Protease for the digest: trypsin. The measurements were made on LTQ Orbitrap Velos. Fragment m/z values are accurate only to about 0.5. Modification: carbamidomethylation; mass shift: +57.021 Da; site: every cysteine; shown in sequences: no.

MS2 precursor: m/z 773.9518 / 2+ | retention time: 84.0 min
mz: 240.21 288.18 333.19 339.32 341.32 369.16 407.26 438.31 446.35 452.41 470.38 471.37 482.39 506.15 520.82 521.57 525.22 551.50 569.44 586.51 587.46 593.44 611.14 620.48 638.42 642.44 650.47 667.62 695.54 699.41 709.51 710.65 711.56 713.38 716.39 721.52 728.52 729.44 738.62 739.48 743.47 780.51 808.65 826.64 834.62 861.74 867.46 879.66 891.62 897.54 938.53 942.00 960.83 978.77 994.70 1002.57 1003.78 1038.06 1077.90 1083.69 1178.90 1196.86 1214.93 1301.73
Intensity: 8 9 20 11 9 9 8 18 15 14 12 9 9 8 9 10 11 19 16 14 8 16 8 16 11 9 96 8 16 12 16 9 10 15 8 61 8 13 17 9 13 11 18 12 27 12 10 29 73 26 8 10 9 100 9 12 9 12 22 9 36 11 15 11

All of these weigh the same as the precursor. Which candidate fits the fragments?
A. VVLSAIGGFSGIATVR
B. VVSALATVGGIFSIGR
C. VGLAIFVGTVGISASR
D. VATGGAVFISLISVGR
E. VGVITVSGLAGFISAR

Candidate E. Matched b and y fragment ions: 4 for A, 3 for B, 4 for C, 1 for D and 19 for E.

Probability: 99%
Peak labels: {"333.19": "y3+ +SAR", "446.35": "y4+ +I", "593.44": "y5+ +F", "650.47": "y6+ +G", "721.52": "y7+ +A", "834.62": "y8+ +L", "891.62": "y9+ +G", "978.77": "y10+ +S", "1077.90": "y11+ +V", "1178.90": "y12+ +T", "369.16": "b4+", "470.38": "b5+ +T", "569.44": "b6+ +V", "713.38": "b8+ +SG", "826.64": "b9+ +L", "897.54": "b10+ +A", "1214.93": "b13+ +GFI", "1301.73": "b14+ +S", "452.41": "b5-H2O+", "551.50": "b6-H2O+", "638.42": "b7-H2O+", "695.54": "b8-H2O+", "808.65": "b9-H2O+", "879.66": "b10-H2O+", "1083.69": "b12-H2O+", "1196.86": "b13-H2O+", "341.32": "a4+"}